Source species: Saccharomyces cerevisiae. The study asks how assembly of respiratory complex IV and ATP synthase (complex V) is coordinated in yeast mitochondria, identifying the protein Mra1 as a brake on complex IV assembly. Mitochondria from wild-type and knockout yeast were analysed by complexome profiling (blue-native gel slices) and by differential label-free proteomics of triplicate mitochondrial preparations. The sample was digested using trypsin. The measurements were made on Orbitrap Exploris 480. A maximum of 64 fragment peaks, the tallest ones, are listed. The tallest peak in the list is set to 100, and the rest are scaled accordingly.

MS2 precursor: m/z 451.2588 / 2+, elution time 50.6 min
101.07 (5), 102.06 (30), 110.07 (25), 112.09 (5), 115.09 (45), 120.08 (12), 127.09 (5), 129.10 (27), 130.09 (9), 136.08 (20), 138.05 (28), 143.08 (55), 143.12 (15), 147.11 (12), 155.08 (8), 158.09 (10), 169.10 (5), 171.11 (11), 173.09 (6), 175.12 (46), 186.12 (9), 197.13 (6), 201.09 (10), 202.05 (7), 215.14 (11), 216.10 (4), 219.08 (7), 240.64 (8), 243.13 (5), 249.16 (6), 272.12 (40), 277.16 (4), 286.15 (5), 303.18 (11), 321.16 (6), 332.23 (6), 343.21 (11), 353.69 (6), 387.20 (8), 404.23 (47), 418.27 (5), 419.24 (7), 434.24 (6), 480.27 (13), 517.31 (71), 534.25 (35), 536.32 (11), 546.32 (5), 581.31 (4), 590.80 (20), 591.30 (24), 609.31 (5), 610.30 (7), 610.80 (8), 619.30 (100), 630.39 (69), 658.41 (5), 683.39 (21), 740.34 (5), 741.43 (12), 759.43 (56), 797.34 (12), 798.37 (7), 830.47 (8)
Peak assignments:
101.07 → immonium Q
102.06 → immonium E
112.09 → immonium R-NH3
115.09 → a2
143.08 → b2
158.09 → y1-NH3
173.09 → int(AE-CO)
175.12 → y1
197.13 → int(IT-H2O)
201.09 → int(AE)
215.14 → int(IT)
243.13 → int(EL)
272.12 → b3
286.15 → y2-NH3
303.18 → y2
387.20 → y3-NH3
404.23 → y3
517.31 → y4
630.39 → y5
759.43 → y6
830.47 → y7
Best match: AAELITQR
Conf.: 0.99
Other contenders: nothing close
Calculated monoisotopic mass: 900.5029 Da; Matched intensity: 49%; Cleavages seen: 7 of 7; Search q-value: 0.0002; Order not fixed by the main ion series: none